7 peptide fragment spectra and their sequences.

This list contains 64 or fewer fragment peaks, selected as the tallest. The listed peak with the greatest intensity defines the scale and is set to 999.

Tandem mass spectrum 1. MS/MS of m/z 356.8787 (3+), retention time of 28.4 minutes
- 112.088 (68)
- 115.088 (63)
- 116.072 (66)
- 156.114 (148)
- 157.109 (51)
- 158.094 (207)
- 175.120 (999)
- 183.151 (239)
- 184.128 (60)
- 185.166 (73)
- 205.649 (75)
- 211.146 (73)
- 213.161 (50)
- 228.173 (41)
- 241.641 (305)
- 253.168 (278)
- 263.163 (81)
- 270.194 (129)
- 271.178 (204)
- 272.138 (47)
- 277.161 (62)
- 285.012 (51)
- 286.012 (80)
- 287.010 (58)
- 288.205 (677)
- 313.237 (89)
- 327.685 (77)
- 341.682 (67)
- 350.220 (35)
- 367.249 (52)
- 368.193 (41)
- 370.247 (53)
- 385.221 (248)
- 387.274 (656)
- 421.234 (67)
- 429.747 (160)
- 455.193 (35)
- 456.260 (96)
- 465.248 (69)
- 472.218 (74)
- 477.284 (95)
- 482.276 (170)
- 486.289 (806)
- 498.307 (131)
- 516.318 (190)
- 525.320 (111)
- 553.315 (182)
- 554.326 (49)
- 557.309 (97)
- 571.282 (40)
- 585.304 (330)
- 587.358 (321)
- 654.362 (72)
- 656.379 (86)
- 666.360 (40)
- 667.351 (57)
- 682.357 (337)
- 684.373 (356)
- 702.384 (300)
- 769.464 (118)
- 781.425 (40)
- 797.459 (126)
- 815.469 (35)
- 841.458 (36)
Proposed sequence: PLRDAEVLR
Est. probability: 0.99
Modifications: none
Fragment ions:
- 112.088 (68) = R-NH3 immonium
- 115.088 (63) = none
- 116.072 (66) = none
- 156.114 (148) = none
- 157.109 (51) = y1-H2O
- 158.094 (207) = y1-NH3
- 175.120 (999) = y1
- 183.151 (239) = a2
- 184.128 (60) = b3++
- 185.166 (73) = int. VL-CO
- 205.649 (75) = none
- 211.146 (73) = b2
- 213.161 (50) = int. VL
- 228.173 (41) = none
- 241.641 (305) = b4++
- 253.168 (278) = none
- 263.163 (81) = none
- 270.194 (129) = y2-H2O
- 271.178 (204) = y2-NH3
- 272.138 (47) = int. RD
- 277.161 (62) = b5++
- 285.012 (51) = none
- 286.012 (80) = none
- 287.010 (58) = none
- 288.205 (677) = y2
- 313.237 (89) = none
- 327.685 (77) = none
- 341.682 (67) = b6++
- 350.220 (35) = b3-NH3
- 367.249 (52) = b3
- 368.193 (41) = none
- 370.247 (53) = y3-NH3
- 385.221 (248) = int. LRD
- 387.274 (656) = y3
- 421.234 (67) = y7-NH3++
- 429.747 (160) = y7++
- 455.193 (35) = none
- 456.260 (96) = int. LRDA
- 465.248 (69) = b4-NH3
- 472.218 (74) = int. RDAE
- 477.284 (95) = y8-H2O++
- 482.276 (170) = b4
- 486.289 (806) = y8++
- 498.307 (131) = y4-H2O
- 516.318 (190) = y4
- 525.320 (111) = a5
- 553.315 (182) = b5
- 554.326 (49) = none
- 557.309 (97) = none
- 571.282 (40) = none
- 585.304 (330) = none
- 587.358 (321) = y5
- 654.362 (72) = a6
- 656.379 (86) = none
- 666.360 (40) = none
- 667.351 (57) = none
- 682.357 (337) = b6
- 684.373 (356) = y6-H2O
- 702.384 (300) = y6
- 769.464 (118) = none
- 781.425 (40) = b7
- 797.459 (126) = none
- 815.469 (35) = none
- 841.458 (36) = y7-NH3

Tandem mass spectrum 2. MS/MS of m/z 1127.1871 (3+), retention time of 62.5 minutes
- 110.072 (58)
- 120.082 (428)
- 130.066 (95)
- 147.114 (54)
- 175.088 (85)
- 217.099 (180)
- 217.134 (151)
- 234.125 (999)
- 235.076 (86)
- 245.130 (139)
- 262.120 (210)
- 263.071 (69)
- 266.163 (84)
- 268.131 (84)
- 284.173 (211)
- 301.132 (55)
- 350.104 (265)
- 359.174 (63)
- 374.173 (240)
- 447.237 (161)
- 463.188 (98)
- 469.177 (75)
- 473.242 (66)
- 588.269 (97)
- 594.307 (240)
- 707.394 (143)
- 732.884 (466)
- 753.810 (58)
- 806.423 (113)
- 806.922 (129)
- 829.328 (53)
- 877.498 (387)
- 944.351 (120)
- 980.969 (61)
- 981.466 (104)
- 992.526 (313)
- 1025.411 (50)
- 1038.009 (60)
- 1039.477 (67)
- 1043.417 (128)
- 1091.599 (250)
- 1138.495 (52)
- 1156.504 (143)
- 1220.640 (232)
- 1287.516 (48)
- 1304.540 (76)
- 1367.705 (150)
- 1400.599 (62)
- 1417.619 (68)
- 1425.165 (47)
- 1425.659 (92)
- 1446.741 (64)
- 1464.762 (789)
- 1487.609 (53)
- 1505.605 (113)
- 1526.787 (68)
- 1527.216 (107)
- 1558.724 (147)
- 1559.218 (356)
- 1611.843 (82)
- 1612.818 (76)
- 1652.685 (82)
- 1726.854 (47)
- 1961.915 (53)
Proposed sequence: FPC[+57.0215]TPESLC[+57.0215]DVLSM[+15.9949]DFPFEVDGLLFYHK
Est. probability: 0.99
Modifications: carbamidomethylation on C3, carbamidomethylation on C9 and oxidation on M14
Fragment ions:
- 110.072 (58) = H immonium
- 120.082 (428) = F immonium
- 130.066 (95) = none
- 147.114 (54) = y1
- 175.088 (85) = none
- 217.099 (180) = none
- 217.134 (151) = a2
- 234.125 (999) = none
- 235.076 (86) = int. SM[+15.9949]
- 245.130 (139) = b2
- 262.120 (210) = none
- 263.071 (69) = int. M[+15.9949]D
- 266.163 (84) = y2-H2O
- 268.131 (84) = none
- 284.173 (211) = y2
- 301.132 (55) = int. YH
- 350.104 (265) = int. SM[+15.9949]D
- 359.174 (63) = none
- 374.173 (240) = int. PFE
- 447.237 (161) = y3
- 463.188 (98) = int. LSM[+15.9949]D
- 469.177 (75) = none
- 473.242 (66) = int. PFEV
- 588.269 (97) = int. PFEVD
- 594.307 (240) = y4
- 707.394 (143) = y5
- 732.884 (466) = y12++
- 753.810 (58) = none
- 806.423 (113) = y13++
- 806.922 (129) = y13++ 13C
- 829.328 (53) = none
- 877.498 (387) = y7
- 944.351 (120) = none
- 980.969 (61) = y16++
- 981.466 (104) = y16++ 13C
- 992.526 (313) = y8
- 1025.411 (50) = none
- 1038.009 (60) = none
- 1039.477 (67) = none
- 1043.417 (128) = none
- 1091.599 (250) = y9
- 1138.495 (52) = none
- 1156.504 (143) = none
- 1220.640 (232) = y10
- 1287.516 (48) = none
- 1304.540 (76) = none
- 1367.705 (150) = y11
- 1400.599 (62) = none
- 1417.619 (68) = none
- 1425.165 (47) = none
- 1425.659 (92) = none
- 1446.741 (64) = y12-H2O
- 1464.762 (789) = y12
- 1487.609 (53) = none
- 1505.605 (113) = none
- 1526.787 (68) = none
- 1527.216 (107) = none
- 1558.724 (147) = none
- 1559.218 (356) = y26-H2O++
- 1611.843 (82) = y13
- 1612.818 (76) = none
- 1652.685 (82) = none
- 1726.854 (47) = y14
- 1961.915 (53) = none

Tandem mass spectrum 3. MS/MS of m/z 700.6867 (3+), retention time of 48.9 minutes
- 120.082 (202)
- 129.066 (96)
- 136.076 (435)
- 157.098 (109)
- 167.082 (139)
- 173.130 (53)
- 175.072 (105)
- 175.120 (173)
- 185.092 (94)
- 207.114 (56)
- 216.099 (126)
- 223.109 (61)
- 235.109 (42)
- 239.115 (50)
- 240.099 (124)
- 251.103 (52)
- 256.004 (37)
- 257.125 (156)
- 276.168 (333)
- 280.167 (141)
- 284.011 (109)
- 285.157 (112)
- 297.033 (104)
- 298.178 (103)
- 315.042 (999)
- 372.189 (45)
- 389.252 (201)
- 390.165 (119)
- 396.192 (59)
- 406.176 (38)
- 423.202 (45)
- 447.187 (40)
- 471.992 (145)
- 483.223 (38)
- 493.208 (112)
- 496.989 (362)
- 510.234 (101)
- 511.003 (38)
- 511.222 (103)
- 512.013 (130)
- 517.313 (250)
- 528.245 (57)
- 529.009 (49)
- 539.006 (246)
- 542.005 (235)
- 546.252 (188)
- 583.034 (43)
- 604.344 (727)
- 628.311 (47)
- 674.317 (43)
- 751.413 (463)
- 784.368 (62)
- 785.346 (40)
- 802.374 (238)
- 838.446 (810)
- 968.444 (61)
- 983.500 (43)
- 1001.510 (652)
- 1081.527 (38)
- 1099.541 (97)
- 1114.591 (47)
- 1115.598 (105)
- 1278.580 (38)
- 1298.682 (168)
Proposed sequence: SSSQGVQQPSIYSFSQITR
Est. probability: 0.99
Modifications: none
Fragment ions:
- 120.082 (202) = F immonium
- 129.066 (96) = none
- 136.076 (435) = Y immonium
- 157.098 (109) = int. GV
- 167.082 (139) = int. PS-H2O
- 173.130 (53) = none
- 175.072 (105) = b2
- 175.120 (173) = y1
- 185.092 (94) = int. PS
- 207.114 (56) = int. SF-CO
- 216.099 (126) = int. SQ
- 223.109 (61) = int. YS-CO
- 235.109 (42) = int. SF
- 239.115 (50) = none
- 240.099 (124) = none
- 251.103 (52) = int. YS
- 256.004 (37) = none
- 257.125 (156) = int. QQ
- 276.168 (333) = y2
- 280.167 (141) = int. PSI-H2O
- 284.011 (109) = none
- 285.157 (112) = int. QGV
- 297.033 (104) = none
- 298.178 (103) = int. PSI
- 315.042 (999) = none
- 372.189 (45) = int. SQGV
- 389.252 (201) = y3
- 390.165 (119) = b4
- 396.192 (59) = none
- 406.176 (38) = none
- 423.202 (45) = none
- 447.187 (40) = b5
- 471.992 (145) = none
- 483.223 (38) = none
- 493.208 (112) = none
- 496.989 (362) = none
- 510.234 (101) = none
- 511.003 (38) = none
- 511.222 (103) = none
- 512.013 (130) = none
- 517.313 (250) = y4
- 528.245 (57) = b6-H2O
- 529.009 (49) = none
- 539.006 (246) = none
- 542.005 (235) = none
- 546.252 (188) = b6
- 583.034 (43) = none
- 604.344 (727) = y5
- 628.311 (47) = none
- 674.317 (43) = b7
- 751.413 (463) = y6
- 784.368 (62) = b8-H2O
- 785.346 (40) = b8-NH3
- 802.374 (238) = b8
- 838.446 (810) = y7
- 968.444 (61) = b10-H2O
- 983.500 (43) = y8-H2O
- 1001.510 (652) = y8
- 1081.527 (38) = b11-H2O
- 1099.541 (97) = b11
- 1114.591 (47) = y9
- 1115.598 (105) = none
- 1278.580 (38) = none
- 1298.682 (168) = y11

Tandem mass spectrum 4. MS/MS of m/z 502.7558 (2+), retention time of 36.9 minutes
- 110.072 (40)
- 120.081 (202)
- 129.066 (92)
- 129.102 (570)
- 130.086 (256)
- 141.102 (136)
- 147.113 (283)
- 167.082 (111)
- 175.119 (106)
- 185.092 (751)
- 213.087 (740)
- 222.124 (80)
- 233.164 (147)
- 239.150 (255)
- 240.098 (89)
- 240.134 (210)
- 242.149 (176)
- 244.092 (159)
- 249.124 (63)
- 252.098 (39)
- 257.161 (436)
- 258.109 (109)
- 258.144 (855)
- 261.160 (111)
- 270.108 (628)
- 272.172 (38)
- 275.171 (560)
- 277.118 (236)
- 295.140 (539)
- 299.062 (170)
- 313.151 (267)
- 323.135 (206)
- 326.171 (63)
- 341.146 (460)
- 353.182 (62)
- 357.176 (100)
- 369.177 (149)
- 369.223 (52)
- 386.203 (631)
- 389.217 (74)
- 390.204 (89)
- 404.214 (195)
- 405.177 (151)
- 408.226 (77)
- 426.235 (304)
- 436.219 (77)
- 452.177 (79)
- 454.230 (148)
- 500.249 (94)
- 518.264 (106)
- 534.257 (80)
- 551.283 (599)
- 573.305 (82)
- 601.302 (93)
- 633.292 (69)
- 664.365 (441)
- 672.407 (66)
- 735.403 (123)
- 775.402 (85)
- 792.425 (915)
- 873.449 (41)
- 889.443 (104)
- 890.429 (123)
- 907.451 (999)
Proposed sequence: PDGALFEQK
Est. probability: 0.99
Modifications: none
Fragment ions:
- 110.072 (40) = none
- 120.081 (202) = F immonium
- 129.066 (92) = int. GA
- 129.102 (570) = y1-H2O
- 130.086 (256) = y1-NH3
- 141.102 (136) = none
- 147.113 (283) = y1
- 167.082 (111) = none
- 175.119 (106) = none
- 185.092 (751) = a2
- 213.087 (740) = b2
- 222.124 (80) = none
- 233.164 (147) = int. LF-CO
- 239.150 (255) = none
- 240.098 (89) = int. EQ-H2O
- 240.134 (210) = none
- 242.149 (176) = int. GAL
- 244.092 (159) = int. DGA
- 249.124 (63) = int. FE-CO
- 252.098 (39) = b3-H2O
- 257.161 (436) = y2-H2O
- 258.109 (109) = int. EQ
- 258.144 (855) = y2-NH3
- 261.160 (111) = int. LF
- 270.108 (628) = b3
- 272.172 (38) = none
- 275.171 (560) = y2
- 277.118 (236) = int. FE
- 295.140 (539) = none
- 299.062 (170) = none
- 313.151 (267) = a4
- 323.135 (206) = b4-H2O
- 326.171 (63) = none
- 341.146 (460) = b4
- 353.182 (62) = none
- 357.176 (100) = int. DGAL
- 369.177 (149) = none
- 369.223 (52) = none
- 386.203 (631) = y3-H2O
- 389.217 (74) = int. GALF
- 390.204 (89) = int. LFE
- 404.214 (195) = y3
- 405.177 (151) = int. FEQ
- 408.226 (77) = none
- 426.235 (304) = a5
- 436.219 (77) = b5-H2O
- 452.177 (79) = none
- 454.230 (148) = b5
- 500.249 (94) = none
- 518.264 (106) = int. LFEQ
- 534.257 (80) = y4-NH3
- 551.283 (599) = y4
- 573.305 (82) = a6
- 601.302 (93) = b6
- 633.292 (69) = none
- 664.365 (441) = y5
- 672.407 (66) = none
- 735.403 (123) = y6
- 775.402 (85) = y7-NH3
- 792.425 (915) = y7
- 873.449 (41) = none
- 889.443 (104) = y8-H2O
- 890.429 (123) = y8-NH3
- 907.451 (999) = y8

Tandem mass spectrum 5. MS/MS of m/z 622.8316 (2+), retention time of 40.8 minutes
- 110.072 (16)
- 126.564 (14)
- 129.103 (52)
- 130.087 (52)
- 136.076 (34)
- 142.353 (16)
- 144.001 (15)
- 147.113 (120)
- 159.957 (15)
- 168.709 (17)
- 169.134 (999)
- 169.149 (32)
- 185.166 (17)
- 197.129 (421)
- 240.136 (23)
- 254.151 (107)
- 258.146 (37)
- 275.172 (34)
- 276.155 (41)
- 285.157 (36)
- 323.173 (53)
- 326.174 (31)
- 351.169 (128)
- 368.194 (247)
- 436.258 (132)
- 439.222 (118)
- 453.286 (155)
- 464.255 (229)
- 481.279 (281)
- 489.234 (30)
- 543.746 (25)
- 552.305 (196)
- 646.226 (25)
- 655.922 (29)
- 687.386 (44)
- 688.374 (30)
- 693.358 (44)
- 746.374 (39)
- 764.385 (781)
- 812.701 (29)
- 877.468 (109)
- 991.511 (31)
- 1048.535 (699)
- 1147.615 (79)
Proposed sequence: PVGNIPDIYEK
Est. probability: 0.99
Modifications: none
Fragment ions:
- 110.072 (16) = none
- 126.564 (14) = none
- 129.103 (52) = y1-H2O
- 130.087 (52) = y1-NH3
- 136.076 (34) = Y immonium
- 142.353 (16) = none
- 144.001 (15) = none
- 147.113 (120) = y1
- 159.957 (15) = none
- 168.709 (17) = none
- 169.134 (999) = a2
- 169.149 (32) = none
- 185.166 (17) = none
- 197.129 (421) = b2
- 240.136 (23) = none
- 254.151 (107) = b3
- 258.146 (37) = y2-H2O
- 275.172 (34) = none
- 276.155 (41) = y2
- 285.157 (36) = int. GNI
- 323.173 (53) = none
- 326.174 (31) = int. IPD
- 351.169 (128) = b4-NH3
- 368.194 (247) = b4
- 436.258 (132) = none
- 439.222 (118) = y3
- 453.286 (155) = a5
- 464.255 (229) = b5-NH3
- 481.279 (281) = b5
- 489.234 (30) = int. PDIY
- 543.746 (25) = none
- 552.305 (196) = y4
- 646.226 (25) = none
- 655.922 (29) = none
- 687.386 (44) = none
- 688.374 (30) = none
- 693.358 (44) = b7
- 746.374 (39) = y6-H2O
- 764.385 (781) = y6
- 812.701 (29) = none
- 877.468 (109) = y7
- 991.511 (31) = y8
- 1048.535 (699) = y9
- 1147.615 (79) = none

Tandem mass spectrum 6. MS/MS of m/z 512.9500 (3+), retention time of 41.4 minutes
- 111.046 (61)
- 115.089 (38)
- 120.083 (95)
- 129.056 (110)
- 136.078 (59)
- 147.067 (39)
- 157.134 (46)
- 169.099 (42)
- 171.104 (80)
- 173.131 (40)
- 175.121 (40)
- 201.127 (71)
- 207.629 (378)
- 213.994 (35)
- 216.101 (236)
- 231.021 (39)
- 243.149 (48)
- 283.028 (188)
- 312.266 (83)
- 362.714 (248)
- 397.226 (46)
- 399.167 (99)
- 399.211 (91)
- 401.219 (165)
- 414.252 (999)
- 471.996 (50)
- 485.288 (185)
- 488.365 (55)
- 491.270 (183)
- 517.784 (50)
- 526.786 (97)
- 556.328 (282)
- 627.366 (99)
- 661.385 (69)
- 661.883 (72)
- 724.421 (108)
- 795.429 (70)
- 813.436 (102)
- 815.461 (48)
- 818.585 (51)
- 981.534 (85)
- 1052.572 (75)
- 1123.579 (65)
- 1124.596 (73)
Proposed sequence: SQLLHFSPAAAPAAR
Est. probability: 0.99
Modifications: none
Fragment ions:
- 111.046 (61) = none
- 115.089 (38) = none
- 120.083 (95) = F immonium
- 129.056 (110) = none
- 136.078 (59) = none
- 147.067 (39) = none
- 157.134 (46) = none
- 169.099 (42) = int. PA
- 171.104 (80) = none
- 173.131 (40) = none
- 175.121 (40) = y1
- 201.127 (71) = none
- 207.629 (378) = y4++
- 213.994 (35) = none
- 216.101 (236) = b2
- 231.021 (39) = none
- 243.149 (48) = y5++
- 283.028 (188) = none
- 312.266 (83) = none
- 362.714 (248) = y8++
- 397.226 (46) = y4-NH3
- 399.167 (99) = none
- 399.211 (91) = none
- 401.219 (165) = none
- 414.252 (999) = y4
- 471.996 (50) = none
- 485.288 (185) = y5
- 488.365 (55) = none
- 491.270 (183) = b9++
- 517.784 (50) = b10-H2O++
- 526.786 (97) = b10++
- 556.328 (282) = y6
- 627.366 (99) = y7
- 661.385 (69) = y13++
- 661.883 (72) = y13++ 13C
- 724.421 (108) = y8
- 795.429 (70) = b7-H2O
- 813.436 (102) = b7
- 815.461 (48) = none
- 818.585 (51) = none
- 981.534 (85) = b9
- 1052.572 (75) = b10
- 1123.579 (65) = none
- 1124.596 (73) = none

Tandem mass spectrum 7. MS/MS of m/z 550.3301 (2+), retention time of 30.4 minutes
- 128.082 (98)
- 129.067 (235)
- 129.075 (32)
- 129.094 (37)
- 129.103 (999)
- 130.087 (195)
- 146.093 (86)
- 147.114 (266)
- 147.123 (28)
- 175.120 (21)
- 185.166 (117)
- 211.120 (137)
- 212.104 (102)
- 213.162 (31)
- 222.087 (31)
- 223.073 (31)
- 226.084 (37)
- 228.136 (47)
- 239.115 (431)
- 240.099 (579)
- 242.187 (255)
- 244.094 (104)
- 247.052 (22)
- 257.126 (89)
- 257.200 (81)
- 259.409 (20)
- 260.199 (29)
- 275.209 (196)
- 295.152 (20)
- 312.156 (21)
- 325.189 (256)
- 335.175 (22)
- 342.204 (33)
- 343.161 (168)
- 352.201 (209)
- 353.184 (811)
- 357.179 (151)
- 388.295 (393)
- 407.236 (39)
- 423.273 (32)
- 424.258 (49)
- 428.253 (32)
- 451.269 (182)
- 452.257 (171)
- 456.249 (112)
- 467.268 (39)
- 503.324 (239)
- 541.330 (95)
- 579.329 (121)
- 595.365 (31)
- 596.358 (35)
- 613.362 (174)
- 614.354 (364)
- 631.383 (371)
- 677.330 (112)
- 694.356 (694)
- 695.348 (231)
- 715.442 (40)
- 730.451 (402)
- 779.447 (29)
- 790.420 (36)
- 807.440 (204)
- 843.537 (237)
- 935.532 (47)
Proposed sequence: QQLVQDLKK
Est. probability: 0.99
Modifications: none
Fragment ions:
- 128.082 (98) = none
- 129.067 (235) = none
- 129.075 (32) = none
- 129.094 (37) = none
- 129.103 (999) = y1-H2O
- 130.087 (195) = y1-NH3
- 146.093 (86) = none
- 147.114 (266) = y1
- 147.123 (28) = none
- 175.120 (21) = none
- 185.166 (117) = int. LV-CO
- 211.120 (137) = none
- 212.104 (102) = none
- 213.162 (31) = int. LV
- 222.087 (31) = none
- 223.073 (31) = none
- 226.084 (37) = none
- 228.136 (47) = int. VQ
- 239.115 (431) = b2-H2O
- 240.099 (579) = b2-NH3
- 242.187 (255) = int. LK
- 244.094 (104) = int. QD
- 247.052 (22) = none
- 257.126 (89) = b2
- 257.200 (81) = y2-H2O
- 259.409 (20) = none
- 260.199 (29) = none
- 275.209 (196) = y2
- 295.152 (20) = none
- 312.156 (21) = none
- 325.189 (256) = none
- 335.175 (22) = none
- 342.204 (33) = none
- 343.161 (168) = int. VQD
- 352.201 (209) = b3-H2O
- 353.184 (811) = b3-NH3
- 357.179 (151) = int. QDL
- 388.295 (393) = y3
- 407.236 (39) = none
- 423.273 (32) = none
- 424.258 (49) = none
- 428.253 (32) = none
- 451.269 (182) = b4-H2O
- 452.257 (171) = b4-NH3
- 456.249 (112) = int. LVQD
- 467.268 (39) = none
- 503.324 (239) = y4
- 541.330 (95) = precursor-H2O++
- 579.329 (121) = b5-H2O
- 595.365 (31) = none
- 596.358 (35) = none
- 613.362 (174) = none
- 614.354 (364) = y5-NH3
- 631.383 (371) = y5
- 677.330 (112) = none
- 694.356 (694) = b6-H2O
- 695.348 (231) = b6-NH3
- 715.442 (40) = none
- 730.451 (402) = y6
- 779.447 (29) = none
- 790.420 (36) = none
- 807.440 (204) = b7-H2O
- 843.537 (237) = y7
- 935.532 (47) = b8-H2O

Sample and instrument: The sample derives from Homo sapiens. Fragmentation was carried out by HCD.